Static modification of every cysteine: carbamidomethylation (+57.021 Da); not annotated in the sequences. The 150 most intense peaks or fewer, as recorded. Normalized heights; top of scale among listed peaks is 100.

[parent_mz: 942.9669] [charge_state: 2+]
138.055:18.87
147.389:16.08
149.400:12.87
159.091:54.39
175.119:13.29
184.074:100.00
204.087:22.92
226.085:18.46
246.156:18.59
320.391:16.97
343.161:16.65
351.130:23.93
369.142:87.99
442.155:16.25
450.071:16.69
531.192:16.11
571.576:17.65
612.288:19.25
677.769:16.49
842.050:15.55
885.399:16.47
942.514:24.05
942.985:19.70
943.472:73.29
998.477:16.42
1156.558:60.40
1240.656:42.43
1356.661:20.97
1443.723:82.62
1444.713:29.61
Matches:
1. VGDAVSSLSALLCHNDAR	high, 99%
PTMs: only the fixed ones; Monoisotopic mass: 1883.9160 Da; Explained intensity: 29%; Backbone bonds with an ion: 9 of 17; Protein match: E3 ubiquitin-protein ligase (LOC113497797, A0A7E5VYB1); Protein positions: 184-201; Measured neutral mass: 1883.919 Da
What each peak is: 1443.723 [y13], 1156.558 [y10], 1356.661 [y12], 612.288 [y5], 246.156 [y2], 343.161 [b4], 885.399 [y7], 998.477 [y8], 175.119 [y1]

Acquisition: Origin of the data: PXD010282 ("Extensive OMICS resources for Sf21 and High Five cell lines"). Species in the dataset: Spodoptera frugiperda and Trichoplusia ni. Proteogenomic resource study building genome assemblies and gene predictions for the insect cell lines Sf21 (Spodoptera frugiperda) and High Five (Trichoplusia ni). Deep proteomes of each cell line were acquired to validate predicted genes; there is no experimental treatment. Sample conditions: strain: High Five; material: cells; extract: tryptic peptides, high pH reversed-phase prefractionated; method: MaxQuant Andromeda peak list, HCD FTMS. The digesting enzyme was trypsin. The peak lists were processed by MaxQuant, which moves fragments of known charge to their 1+ m/z.